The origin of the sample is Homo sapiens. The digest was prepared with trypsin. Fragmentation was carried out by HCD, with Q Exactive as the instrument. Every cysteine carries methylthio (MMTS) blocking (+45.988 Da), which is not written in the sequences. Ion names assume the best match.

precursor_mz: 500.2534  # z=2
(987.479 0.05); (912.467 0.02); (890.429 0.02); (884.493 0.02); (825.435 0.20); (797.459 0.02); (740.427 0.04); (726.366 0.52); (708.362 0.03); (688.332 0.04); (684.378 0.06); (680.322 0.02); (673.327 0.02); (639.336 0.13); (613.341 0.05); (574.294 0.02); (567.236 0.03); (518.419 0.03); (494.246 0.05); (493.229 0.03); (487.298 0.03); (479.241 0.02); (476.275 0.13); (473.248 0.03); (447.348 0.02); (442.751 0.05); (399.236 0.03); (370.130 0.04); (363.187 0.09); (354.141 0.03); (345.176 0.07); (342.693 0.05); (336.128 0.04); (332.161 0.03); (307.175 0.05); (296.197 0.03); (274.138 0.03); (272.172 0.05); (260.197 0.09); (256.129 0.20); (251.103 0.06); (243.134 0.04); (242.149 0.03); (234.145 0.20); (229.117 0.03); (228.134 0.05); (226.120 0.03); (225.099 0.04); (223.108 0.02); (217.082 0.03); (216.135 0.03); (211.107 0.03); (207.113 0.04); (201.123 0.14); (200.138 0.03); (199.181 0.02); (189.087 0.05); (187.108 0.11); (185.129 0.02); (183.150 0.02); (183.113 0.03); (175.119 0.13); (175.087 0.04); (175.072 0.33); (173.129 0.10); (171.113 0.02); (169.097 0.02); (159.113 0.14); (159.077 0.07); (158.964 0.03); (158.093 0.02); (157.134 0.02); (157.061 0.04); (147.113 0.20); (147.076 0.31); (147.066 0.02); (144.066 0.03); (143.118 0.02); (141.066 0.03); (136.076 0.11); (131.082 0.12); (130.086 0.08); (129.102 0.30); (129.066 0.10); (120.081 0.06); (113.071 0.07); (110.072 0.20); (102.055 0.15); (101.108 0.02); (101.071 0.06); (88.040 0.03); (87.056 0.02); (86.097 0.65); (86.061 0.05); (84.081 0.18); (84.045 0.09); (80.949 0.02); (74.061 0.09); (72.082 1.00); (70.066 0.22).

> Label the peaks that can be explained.
* 72.082 = immonium V
* 86.097 = immonium L/I
* 726.366 = y6
* 175.072 = b2
* 147.076 = a2
* 129.102 = y1-H2O
* 256.129 = b3-H2O
* 234.145 = y2
* 825.435 = y7
* 147.113 = y1
* 84.081 = immonium K-NH3
* 102.055 = immonium E
* 159.113 = int. SV-CO
* 476.275 = y4
* 639.336 = y5
* 187.108 = int. SV
* 136.076 = immonium Y
* 84.045 = immonium E-H2O
* 363.187 = y3
* 130.086 = y1-NH3
* 345.176 = y3-H2O
* 251.103 = int. SY
* 189.087 = int. ES-CO
* 157.061 = b2-H2O
* 243.134 = int. LE
* 493.229 = int. SYLE
* 708.362 = y6-H2O
* 274.138 = b3
* 216.135 = y2-H2O
* 217.082 = int. ES
* 223.108 = int. SY-CO
* 912.467 = y8
* 101.108 = immonium K
* 169.097 = int. SV-H2O

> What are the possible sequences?
SSVSYLESK
Assignment confidence: very strong

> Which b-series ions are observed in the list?
b2 and b3.

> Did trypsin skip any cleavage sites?
Count: 0.